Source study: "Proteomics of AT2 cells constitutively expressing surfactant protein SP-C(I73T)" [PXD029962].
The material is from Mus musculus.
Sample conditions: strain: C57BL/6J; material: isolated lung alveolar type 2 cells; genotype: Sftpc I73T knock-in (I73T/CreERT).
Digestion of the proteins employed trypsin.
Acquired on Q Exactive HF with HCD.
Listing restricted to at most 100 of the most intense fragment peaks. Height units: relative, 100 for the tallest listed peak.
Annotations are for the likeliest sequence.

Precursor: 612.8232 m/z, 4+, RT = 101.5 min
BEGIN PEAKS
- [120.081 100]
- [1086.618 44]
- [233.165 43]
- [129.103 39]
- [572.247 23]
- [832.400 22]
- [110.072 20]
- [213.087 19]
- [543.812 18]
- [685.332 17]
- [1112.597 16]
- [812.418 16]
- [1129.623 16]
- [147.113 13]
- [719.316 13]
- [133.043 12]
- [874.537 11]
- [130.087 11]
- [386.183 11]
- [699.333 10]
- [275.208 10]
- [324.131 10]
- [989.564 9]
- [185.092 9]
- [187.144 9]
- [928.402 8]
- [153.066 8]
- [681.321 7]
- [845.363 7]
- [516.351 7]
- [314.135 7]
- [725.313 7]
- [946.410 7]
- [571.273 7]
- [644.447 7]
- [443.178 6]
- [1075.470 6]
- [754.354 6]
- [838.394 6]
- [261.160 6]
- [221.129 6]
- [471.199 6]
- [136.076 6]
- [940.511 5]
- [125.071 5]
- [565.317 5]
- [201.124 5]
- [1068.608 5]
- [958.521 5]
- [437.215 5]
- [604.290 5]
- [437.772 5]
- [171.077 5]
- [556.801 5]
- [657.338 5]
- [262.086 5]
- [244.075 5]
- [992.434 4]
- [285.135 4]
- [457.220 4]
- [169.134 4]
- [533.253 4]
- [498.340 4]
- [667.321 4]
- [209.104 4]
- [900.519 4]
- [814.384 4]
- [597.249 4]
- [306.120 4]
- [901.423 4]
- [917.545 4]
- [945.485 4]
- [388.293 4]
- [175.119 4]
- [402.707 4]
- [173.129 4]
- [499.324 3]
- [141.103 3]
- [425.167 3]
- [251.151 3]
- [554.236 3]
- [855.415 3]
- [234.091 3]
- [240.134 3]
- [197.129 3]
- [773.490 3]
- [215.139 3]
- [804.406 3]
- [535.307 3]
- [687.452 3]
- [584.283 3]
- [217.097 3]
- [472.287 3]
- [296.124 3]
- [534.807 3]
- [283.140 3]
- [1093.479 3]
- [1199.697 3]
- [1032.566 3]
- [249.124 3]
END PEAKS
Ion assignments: -
Putative peptide: unassigned
Measured neutral mass: 2447.264 Da